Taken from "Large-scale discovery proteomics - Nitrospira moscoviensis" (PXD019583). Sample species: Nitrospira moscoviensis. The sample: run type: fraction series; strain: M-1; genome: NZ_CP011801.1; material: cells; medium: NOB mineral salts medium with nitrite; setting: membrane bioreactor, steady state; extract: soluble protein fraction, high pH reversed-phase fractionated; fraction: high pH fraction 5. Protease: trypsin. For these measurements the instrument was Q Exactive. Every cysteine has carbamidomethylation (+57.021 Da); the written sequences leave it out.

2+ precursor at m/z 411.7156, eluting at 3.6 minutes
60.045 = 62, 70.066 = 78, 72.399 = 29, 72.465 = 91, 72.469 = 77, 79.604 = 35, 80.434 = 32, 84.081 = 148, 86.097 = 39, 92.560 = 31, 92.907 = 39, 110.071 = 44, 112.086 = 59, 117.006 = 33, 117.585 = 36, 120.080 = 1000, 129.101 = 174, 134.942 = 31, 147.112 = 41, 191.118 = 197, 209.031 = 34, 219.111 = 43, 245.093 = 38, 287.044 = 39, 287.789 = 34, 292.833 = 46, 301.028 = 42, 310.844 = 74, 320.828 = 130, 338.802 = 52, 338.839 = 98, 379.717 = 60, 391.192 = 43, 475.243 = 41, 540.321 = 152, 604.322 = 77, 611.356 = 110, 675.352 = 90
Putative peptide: FAGRPM[+15.9949]K
Posterior probability: 95%
Alternatives: none
Mods: oxidation on M6; Calculated monoisotopic mass: 821.4218 Da; Bond coverage: 3 of 6; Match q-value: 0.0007; Source protein: Putative NiFe hydrogenase small subunit (hupS, A0A088NA13); Position in protein: 88-94; Measured neutral mass: 821.417 Da
Peak identities: 120.080 (immonium F), 191.118 (a2), 129.101 (y1-18), 540.321 (y5-64), 84.081 (immonium K-17), 675.352 (y6), 70.066 (immonium P), 604.322 (y5), 379.717 (p-64^2+), 112.086 (immonium R-17), 219.111 (b2), 147.112 (y1), 245.093 (int. PM[+15.9949])